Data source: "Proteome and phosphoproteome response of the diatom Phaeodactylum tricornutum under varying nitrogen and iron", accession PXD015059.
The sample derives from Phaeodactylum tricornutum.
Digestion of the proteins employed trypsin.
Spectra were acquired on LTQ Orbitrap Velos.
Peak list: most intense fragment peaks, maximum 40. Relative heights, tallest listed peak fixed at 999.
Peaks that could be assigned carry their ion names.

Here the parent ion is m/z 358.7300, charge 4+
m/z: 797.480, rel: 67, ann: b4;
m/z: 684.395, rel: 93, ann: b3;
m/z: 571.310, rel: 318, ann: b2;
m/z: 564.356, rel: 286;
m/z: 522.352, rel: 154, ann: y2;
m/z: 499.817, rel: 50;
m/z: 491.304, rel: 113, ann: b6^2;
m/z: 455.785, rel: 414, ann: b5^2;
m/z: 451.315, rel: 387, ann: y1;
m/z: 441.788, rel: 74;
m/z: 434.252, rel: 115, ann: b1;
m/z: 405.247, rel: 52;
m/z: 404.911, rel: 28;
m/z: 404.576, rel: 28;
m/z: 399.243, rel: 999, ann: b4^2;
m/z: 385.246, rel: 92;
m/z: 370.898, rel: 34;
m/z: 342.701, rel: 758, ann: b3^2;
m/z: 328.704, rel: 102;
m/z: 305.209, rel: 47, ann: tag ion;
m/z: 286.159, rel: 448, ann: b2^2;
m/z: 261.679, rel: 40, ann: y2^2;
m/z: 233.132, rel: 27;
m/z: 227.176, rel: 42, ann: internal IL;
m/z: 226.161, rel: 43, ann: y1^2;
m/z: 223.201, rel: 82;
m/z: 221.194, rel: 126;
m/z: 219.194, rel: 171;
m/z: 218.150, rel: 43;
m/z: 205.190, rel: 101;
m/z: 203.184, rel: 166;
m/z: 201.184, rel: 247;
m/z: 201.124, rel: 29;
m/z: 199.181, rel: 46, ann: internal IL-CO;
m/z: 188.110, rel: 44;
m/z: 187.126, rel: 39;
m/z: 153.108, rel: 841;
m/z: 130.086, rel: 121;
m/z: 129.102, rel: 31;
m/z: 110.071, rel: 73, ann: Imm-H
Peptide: [iTRAQ8plex]-EHILLAK[iTRAQ8plex] (probable)
PTMs: an iTRAQ 8-plex tag on the N-terminus and an iTRAQ 8-plex tag on K7
Formula: C52[13C]14H114N16[15N]2O16
Calculated monoisotopic mass: 1430.9071 Da
Error: -11.3 ppm
Cleavages seen: 6 of 6
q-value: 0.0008
Protein match: Elongation factor Tu, chloroplastic (TufA, B7GA11)
Species: Phaeodactylum tricornutum
Stretches of unproven order: none